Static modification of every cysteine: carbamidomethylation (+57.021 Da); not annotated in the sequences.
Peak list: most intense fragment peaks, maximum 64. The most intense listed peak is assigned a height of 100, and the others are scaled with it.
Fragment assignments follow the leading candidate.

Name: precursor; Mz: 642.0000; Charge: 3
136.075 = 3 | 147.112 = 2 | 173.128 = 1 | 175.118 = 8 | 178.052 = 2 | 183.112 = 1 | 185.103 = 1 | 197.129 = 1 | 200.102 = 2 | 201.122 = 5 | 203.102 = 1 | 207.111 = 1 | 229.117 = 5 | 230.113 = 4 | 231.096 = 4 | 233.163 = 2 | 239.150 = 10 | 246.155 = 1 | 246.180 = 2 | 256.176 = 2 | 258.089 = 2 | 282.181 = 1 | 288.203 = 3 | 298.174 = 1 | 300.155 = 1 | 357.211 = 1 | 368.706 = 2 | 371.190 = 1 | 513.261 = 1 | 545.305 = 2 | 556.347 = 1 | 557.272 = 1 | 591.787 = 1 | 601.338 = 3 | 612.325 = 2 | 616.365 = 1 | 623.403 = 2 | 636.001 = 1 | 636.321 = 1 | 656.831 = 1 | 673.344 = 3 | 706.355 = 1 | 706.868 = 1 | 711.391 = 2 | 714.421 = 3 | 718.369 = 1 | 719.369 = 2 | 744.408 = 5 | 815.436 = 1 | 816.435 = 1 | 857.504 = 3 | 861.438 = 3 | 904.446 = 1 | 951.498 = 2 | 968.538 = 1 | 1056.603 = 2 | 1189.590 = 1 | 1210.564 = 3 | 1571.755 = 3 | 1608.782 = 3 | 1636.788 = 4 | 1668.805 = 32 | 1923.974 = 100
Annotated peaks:
y1 175.118
y2 288.203
y5 601.338
y6 714.421
y12^2 656.831
y14 1571.755
y15 1668.805
b2 256.176
b4 513.261
b5 612.325
b6 711.391
b11 1210.564
b15 1636.788
y16-NH3^2 904.446
b2-NH3 239.150
a15 1608.782
precursor-H2O^3 636.001
precursor-NH3^3 636.321
precursor 1923.974
Imm-Y 136.075
Possible sequences:
1) VRPCVVYGGAEIGQQIR and a sodium ion in place of a proton (+21.982 Da), position not fixed by the fragments: probable
Neutral mass: 1922.978 Da

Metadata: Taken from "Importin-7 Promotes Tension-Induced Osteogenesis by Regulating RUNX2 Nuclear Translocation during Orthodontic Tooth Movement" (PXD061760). Sample origin: Rattus norvegicus. Sample details: material: bone marrow mesenchymal stem cells (lysate); pull-down: IgG control; extract: immunoprecipitate. Enzyme: trypsin. Mass spectrometer: Q Exactive. The software merged each recognised isotope cluster into one peak at charge 1.